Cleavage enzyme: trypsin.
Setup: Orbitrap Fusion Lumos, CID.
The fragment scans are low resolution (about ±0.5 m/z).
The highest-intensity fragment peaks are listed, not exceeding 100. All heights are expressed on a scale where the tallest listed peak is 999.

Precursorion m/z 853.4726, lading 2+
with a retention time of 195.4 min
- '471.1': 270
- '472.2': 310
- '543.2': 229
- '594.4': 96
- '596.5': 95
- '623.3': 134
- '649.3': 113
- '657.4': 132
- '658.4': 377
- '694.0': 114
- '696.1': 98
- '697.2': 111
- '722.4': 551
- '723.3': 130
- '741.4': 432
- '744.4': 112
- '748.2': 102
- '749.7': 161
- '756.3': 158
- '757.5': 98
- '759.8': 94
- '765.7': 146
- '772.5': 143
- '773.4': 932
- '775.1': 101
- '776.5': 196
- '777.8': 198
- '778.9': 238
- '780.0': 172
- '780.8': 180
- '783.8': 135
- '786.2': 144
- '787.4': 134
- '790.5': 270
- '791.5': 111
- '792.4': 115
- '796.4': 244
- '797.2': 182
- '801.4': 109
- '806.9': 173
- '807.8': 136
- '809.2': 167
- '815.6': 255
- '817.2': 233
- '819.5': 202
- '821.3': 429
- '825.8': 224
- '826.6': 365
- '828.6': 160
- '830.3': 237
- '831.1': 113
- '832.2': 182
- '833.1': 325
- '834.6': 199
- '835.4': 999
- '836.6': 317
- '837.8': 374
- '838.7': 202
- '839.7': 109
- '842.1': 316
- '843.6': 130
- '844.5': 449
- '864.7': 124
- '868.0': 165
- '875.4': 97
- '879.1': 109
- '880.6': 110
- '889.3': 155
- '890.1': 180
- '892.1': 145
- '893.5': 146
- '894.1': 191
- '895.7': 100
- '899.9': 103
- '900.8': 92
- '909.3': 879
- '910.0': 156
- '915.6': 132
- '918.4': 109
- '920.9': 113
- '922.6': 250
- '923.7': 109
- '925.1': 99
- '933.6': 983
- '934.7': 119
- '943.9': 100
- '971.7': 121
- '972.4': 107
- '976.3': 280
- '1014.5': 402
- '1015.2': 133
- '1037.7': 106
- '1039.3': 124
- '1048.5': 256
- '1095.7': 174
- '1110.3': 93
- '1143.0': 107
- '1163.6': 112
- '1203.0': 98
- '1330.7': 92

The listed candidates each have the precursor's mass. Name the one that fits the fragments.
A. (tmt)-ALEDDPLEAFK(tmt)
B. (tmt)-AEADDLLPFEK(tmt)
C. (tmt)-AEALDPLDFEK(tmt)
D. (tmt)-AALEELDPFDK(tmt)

A fits best.

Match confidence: almost certain
Marked peaks:
543.2: b3
594.4: y3
658.4: b4
773.4: b5
819.5: y5-17
844.5: prec-18^2
933.6: y6
934.7: y6 13C
1048.5: y7
1163.6: y8
1330.7: b10